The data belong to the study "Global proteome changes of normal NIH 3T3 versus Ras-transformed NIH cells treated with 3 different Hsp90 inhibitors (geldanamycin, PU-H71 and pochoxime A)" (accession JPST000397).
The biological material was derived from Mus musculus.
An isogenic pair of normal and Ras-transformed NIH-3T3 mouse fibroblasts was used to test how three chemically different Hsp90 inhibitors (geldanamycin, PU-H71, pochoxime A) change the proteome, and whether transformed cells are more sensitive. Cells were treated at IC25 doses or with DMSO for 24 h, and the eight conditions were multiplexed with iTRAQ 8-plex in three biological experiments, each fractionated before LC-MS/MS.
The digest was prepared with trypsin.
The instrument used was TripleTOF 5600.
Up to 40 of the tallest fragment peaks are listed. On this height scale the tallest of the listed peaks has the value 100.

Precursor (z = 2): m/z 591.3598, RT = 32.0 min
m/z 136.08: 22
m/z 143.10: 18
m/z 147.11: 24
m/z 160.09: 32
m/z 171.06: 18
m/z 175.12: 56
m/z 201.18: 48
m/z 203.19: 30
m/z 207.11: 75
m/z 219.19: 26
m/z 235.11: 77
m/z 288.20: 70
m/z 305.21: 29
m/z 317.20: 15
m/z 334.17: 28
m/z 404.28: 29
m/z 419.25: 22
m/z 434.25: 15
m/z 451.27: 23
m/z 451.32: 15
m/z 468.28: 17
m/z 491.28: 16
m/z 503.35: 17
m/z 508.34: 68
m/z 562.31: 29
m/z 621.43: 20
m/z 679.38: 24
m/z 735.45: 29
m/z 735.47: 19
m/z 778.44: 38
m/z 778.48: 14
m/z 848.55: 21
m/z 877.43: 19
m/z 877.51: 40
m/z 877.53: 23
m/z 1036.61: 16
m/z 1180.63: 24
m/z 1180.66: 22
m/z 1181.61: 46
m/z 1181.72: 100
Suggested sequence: [+304.2054]-VVVEYLR (confidence 0.99)
Calculated mass: 1180.7123 Da
Backbone bonds with an ion: 5 of 6
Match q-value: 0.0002
From protein: Exocyst complex component 3 (Exoc3, Q6KAR6)
Position in protein: 612-618
Measured neutral mass: 1180.705 Da
Stretches of unproven order: V3-E4
Peak identities:
- imm(Y), 136.08
- y1, 175.12
- y2, 288.20
- tag ion, 305.21
- b1, 404.28
- y3, 451.27
- b2, 503.35
- y5, 679.38
- y6, 778.44
- precursor, 1181.72